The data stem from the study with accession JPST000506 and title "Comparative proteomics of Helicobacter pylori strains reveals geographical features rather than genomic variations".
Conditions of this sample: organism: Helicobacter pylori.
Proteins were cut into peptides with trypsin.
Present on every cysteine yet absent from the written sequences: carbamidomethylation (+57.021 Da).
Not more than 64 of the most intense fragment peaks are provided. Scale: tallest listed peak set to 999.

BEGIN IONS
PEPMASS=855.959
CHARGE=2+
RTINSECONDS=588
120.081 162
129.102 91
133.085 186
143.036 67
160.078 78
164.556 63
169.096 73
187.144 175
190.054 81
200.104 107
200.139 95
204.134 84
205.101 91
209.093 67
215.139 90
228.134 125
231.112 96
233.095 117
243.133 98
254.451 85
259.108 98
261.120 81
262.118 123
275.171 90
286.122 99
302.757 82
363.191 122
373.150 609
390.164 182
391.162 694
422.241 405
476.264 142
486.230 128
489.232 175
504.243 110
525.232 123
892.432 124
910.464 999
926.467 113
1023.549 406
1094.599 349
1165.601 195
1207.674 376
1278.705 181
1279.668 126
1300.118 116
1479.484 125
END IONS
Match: none found